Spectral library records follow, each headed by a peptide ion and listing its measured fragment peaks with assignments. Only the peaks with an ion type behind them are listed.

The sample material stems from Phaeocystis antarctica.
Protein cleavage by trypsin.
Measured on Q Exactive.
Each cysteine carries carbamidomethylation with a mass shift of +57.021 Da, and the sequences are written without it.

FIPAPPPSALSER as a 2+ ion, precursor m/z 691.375
102.055 3.9 [imm(E)],
120.081 29.6 [imm(F)],
141.102 15.9 [internal-PA-CO],
157.132 1.2 [internal-AL-CO],
158.092 1.5 [y1-NH3],
167.117 5.2 [internal-PP-CO],
169.097 23.0 [internal-PA],
175.118 9.0 [y1],
185.090 1.4 [internal-PS],
185.127 1.2 [internal-AL],
195.112 9.7 [internal-PP],
201.123 1.5 [internal-LS],
217.081 1.8 [internal-SE],
233.164 23.3 [a2],
256.129 1.2 [internal-PSA],
261.159 7.8 [b2],
266.149 3.6 [internal-PAP],
358.213 1.8 [b3],
380.203 15.0 [y7^2],
428.728 49.6 [y8^2],
477.255 100.0 [y9^2],
561.298 1.5 [y11^2],
575.312 1.6 [y5],
662.345 1.8 [y6],
759.399 25.1 [y7],
856.451 19.8 [y8],
953.504 25.6 [y9],
1024.536 2.0 [y10],
1121.589 14.1 [y11]
Estimated confidence: 99%

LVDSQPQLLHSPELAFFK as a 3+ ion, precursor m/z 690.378
147.113 23.2 [y1],
185.165 100.0 [a2],
213.159 26.9 [b2],
276.170 5.3 [y2-H2O],
294.182 22.6 [y2],
339.202 26.6 [internal-PQL],
441.251 12.0 [y3],
512.288 7.0 [y4],
763.918 49.0 [y13^2],
851.467 19.2 [y7],
928.979 14.2 [y16^2],
938.508 21.3 [y8],
1075.556 26.7 [y9],
1188.649 14.2 [y10],
1301.723 10.9 [y11],
1526.827 6.5 [y13]
Estimated confidence: 99%

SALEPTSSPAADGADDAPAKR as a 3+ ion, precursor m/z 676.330
159.077 48.3 [b2],
169.097 16.7 [internal-PA],
171.113 20.5 [internal-PT-CO],
175.119 39.7 [y1],
181.097 12.0 [internal-PT-H2O],
199.107 20.1 [internal-PT],
215.139 18.1 [internal-LE-CO],
240.134 11.4 [internal-PAA],
243.134 49.4 [internal-LE],
254.151 11.1 [b3-H2O],
272.160 75.3 [b3],
355.160 41.6 [internal-PAAD],
373.171 12.3 [internal-PTSS],
373.209 11.7 [a4],
401.203 22.5 [b4],
471.305 36.3 [y4],
541.265 6.8 [internal-PTSSPA],
542.343 71.9 [y5],
619.298 12.6 [y13-NH3^2],
627.807 69.5 [y13^2],
657.367 30.7 [y6],
671.321 18.4 [y14^2],
714.838 18.1 [y15^2],
715.336 27.3 [y15^2 iso1],
765.361 15.0 [y16^2],
772.397 21.0 [y7],
804.882 21.0 [y17-H2O^2],
813.890 100.0 [y17^2],
900.452 68.8 [y9],
1015.480 40.1 [y10],
1086.518 34.2 [y11],
1157.567 18.0 [y12],
1254.608 74.4 [y13],
1341.650 11.5 [y14],
1428.665 13.6 [y15],
1429.679 14.3 [y15 iso1]
Estimated confidence: 99%

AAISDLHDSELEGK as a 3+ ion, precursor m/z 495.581
110.072 69.0 [imm(H)],
115.087 93.0 [a2],
129.102 100.0 [y1-H2O],
130.086 29.1 [y1-NH3],
143.082 51.4 [b2],
147.113 42.2 [y1],
186.123 16.0 [y2-H2O],
187.108 27.2 [y2-NH3],
204.135 68.2 [y2],
315.167 19.7 [y3-H2O],
316.151 9.6 [y3-NH3],
333.176 13.6 [y3],
453.209 10.7 [internal-SDLH],
457.716 39.3 [y8^2],
514.256 17.1 [y9^2],
557.285 16.2 [y5-H2O],
615.284 35.4 [y11^2],
615.787 46.6 [y11^2 iso1],
662.335 12.5 [y6],
777.361 35.8 [y7],
897.395 11.5 [y8-NH3],
914.419 19.5 [y8]
Estimated confidence: 99%